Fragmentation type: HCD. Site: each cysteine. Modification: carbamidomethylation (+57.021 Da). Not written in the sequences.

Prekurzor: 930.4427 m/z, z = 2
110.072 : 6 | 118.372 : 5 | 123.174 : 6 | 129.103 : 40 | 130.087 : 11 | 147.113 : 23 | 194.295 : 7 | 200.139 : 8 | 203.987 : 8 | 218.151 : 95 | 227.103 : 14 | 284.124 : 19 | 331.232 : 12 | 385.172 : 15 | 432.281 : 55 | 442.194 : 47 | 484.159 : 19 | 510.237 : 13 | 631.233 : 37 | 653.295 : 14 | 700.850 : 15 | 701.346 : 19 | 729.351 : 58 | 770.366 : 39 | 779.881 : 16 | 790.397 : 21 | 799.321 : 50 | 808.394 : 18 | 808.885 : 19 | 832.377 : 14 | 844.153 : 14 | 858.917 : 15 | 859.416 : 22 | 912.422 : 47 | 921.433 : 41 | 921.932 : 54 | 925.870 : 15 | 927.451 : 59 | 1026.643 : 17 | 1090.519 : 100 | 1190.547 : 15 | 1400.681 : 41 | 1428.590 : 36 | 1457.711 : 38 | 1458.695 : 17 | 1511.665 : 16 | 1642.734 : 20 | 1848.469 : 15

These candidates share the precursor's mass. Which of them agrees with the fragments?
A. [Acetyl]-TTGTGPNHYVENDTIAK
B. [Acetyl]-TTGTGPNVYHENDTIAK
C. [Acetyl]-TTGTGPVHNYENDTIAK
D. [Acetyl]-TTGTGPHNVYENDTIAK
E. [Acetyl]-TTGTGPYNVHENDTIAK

Choice B ([Acetyl]-TTGTGPNVYHENDTIAK).

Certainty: 0.99
Labelled peaks:
y9: 1090.519
y2: 218.151
y8: 927.451
y13++: 729.351
y4: 432.281
parent-NH3++: 921.932
b5-H2O: 442.194
y12: 1400.681
parent-H2O++: 921.433
y1-H2O: 129.103
b8: 770.366
y13: 1457.711
b13: 1428.590
y1: 147.113
y16++ M+1: 859.416
y7: 790.397
b15: 1642.734
y12++ M+1: 701.346
b3-H2O: 284.124
y15++: 808.394
b14-H2O: 1511.665
y14++: 779.881
b4-H2O: 385.172
y12++: 700.850
y16++: 858.917
b2-H2O: 227.103
b7-H2O: 653.295
y3: 331.232
y1-NH3: 130.087
y2-H2O: 200.139
imm(H): 110.072